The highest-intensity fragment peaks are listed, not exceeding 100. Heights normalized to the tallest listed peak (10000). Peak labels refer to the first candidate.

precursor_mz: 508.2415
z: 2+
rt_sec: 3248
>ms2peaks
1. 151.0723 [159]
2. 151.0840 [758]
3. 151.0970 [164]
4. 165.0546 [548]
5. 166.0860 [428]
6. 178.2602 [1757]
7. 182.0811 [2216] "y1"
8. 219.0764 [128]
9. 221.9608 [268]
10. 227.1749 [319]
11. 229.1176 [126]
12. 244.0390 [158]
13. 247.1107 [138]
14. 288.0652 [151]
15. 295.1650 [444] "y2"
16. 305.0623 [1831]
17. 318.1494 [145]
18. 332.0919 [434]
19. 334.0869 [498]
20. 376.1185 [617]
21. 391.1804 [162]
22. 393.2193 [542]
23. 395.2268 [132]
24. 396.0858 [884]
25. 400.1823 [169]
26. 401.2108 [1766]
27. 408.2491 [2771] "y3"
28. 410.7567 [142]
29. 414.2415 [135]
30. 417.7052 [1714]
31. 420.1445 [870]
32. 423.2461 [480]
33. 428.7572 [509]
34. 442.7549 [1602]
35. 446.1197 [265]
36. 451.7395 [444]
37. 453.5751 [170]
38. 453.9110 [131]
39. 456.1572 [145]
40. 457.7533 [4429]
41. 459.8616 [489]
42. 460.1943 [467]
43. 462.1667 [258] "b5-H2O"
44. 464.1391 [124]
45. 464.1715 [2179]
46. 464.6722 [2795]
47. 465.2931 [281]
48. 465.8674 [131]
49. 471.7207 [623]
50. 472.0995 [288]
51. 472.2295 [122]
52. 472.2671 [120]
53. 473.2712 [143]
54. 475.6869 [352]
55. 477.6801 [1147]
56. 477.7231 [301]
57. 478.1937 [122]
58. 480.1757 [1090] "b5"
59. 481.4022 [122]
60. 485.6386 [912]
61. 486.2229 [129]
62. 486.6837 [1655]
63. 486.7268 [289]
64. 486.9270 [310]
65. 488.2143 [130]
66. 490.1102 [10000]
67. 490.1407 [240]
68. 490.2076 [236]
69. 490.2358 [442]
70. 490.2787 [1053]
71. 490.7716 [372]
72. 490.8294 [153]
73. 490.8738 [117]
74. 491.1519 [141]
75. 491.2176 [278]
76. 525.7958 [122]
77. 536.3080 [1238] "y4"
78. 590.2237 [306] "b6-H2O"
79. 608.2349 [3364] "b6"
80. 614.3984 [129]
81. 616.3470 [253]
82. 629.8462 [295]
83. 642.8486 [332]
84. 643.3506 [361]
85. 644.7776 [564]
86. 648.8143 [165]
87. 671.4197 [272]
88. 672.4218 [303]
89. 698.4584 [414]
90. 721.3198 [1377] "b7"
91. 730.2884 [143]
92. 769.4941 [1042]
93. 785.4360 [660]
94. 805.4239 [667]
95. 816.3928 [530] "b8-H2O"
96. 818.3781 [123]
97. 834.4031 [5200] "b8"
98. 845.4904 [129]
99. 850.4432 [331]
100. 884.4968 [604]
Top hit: SSM[Oxidation]SAQLLY (confident, 99%)
Modified residues: oxidation on M3
Chemical formula: C43H70N10O16S
Calculated mass: 1014.4692 Da
Precursor error: -0.7 ppm
Matched intensity: 25%
Bond coverage: 4 of 8
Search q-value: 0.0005
Source protein: Rabankyrin-5 (ANKFY1, Q9P2R3)
Order not fixed by the main ion series: S1-A5

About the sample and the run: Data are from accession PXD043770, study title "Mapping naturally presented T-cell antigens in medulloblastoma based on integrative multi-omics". The biological source of the sample is Homo sapiens. The sample: material: brain tumor tissue; clinical group: medulloblastoma; extract: HLA class I immunoprecipitation (W6/32). Which protease was used? None; the peptides were measured undigested. Instrument: Orbitrap Fusion Lumos; fragmentation: CID.